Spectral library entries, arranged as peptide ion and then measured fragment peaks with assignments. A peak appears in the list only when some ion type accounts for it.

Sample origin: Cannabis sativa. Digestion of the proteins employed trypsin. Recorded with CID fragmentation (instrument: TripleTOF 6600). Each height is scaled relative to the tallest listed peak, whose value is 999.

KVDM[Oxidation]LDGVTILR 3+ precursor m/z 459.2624
x: 175.116; i: 172; ion: y1+
x: 288.200; i: 119; ion: y2+
x: 343.203; i: 53; ion: b3+
x: 359.678; i: 40; ion: b6++
x: 401.288; i: 199; ion: y3+
x: 490.234; i: 93; ion: b4+
x: 502.331; i: 999; ion: y4+
x: 603.308; i: 40; ion: b5+
x: 658.421; i: 226; ion: y6+
x: 718.344; i: 119; ion: b6+
x: 775.365; i: 159; ion: b7+
x: 856.422; i: 40; ion: b8-H2O+
x: 874.448; i: 40; ion: b8+
x: 975.499; i: 53; ion: b9+
Certainty: confident

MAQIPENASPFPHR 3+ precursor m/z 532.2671
x: 101.071; i: 176; ion: Q immonium
x: 102.055; i: 24; ion: E immonium
x: 104.053; i: 141; ion: M immonium
x: 110.071; i: 54; ion: H immonium
x: 120.081; i: 68; ion: F immonium
x: 158.094; i: 34; ion: y1-NH3+
x: 175.090; i: 173; ion: a2+
x: 175.116; i: 93; ion: y1+
x: 203.087; i: 88; ion: b2+
x: 235.118; i: 34; ion: int PH
x: 303.148; i: 24; ion: a3+
x: 312.177; i: 34; ion: y2+
x: 313.188; i: 44; ion: int AQI
x: 331.145; i: 480; ion: b3+
x: 341.144; i: 127; ion: int PEN
x: 370.698; i: 29; ion: y6++
x: 392.201; i: 39; ion: y3-NH3+
x: 409.225; i: 286; ion: y3+
x: 429.208; i: 24; ion: int SPFP
x: 444.223; i: 151; ion: b4+
x: 556.295; i: 63; ion: y4+
x: 567.280; i: 19; ion: y10-H2O++
x: 567.782; i: 24; ion: y10-H2O++ iso1
x: 576.280; i: 318; ion: y10++
x: 632.815; i: 58; ion: y11++
x: 636.315; i: 29; ion: y5-NH3+
x: 653.349; i: 999; ion: y5+
x: 688.331; i: 34; ion: y12-NH3++
x: 732.378; i: 34; ion: y13++
x: 740.383; i: 192; ion: y6+
x: 784.350; i: 68; ion: b7+
x: 811.416; i: 83; ion: y7+
x: 925.426; i: 34; ion: b9-NH3+
x: 925.462; i: 165; ion: y8+
x: 1054.527; i: 44; ion: y9+
x: 1151.569; i: 150; ion: y10+
Certainty: confident

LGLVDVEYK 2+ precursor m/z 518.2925
x: 129.101; i: 101; ion: y1-H2O+
x: 130.087; i: 34; ion: y1-NH3+
x: 136.074; i: 126; ion: Y immonium
x: 143.118; i: 52; ion: a2+
x: 147.113; i: 93; ion: y1+
x: 171.112; i: 159; ion: b2+
x: 185.166; i: 82; ion: int LV-CO
x: 213.159; i: 41; ion: int LV
x: 256.203; i: 21; ion: a3+
x: 284.197; i: 181; ion: b3+
x: 292.163; i: 24; ion: y2-H2O+
x: 310.178; i: 135; ion: y2+
x: 328.185; i: 28; ion: int LVD
x: 383.261; i: 21; ion: b4+
x: 421.209; i: 48; ion: y3-H2O+
x: 433.235; i: 17; ion: y7++
x: 439.216; i: 69; ion: y3+
x: 507.207; i: 31; ion: int DVEY
x: 538.284; i: 121; ion: y4+
x: 653.318; i: 537; ion: y5+
x: 752.380; i: 697; ion: y6+
x: 865.462; i: 240; ion: y7+
x: 904.464; i: 14; ion: y8-H2O+
x: 922.489; i: 999; ion: y8+
Certainty: confident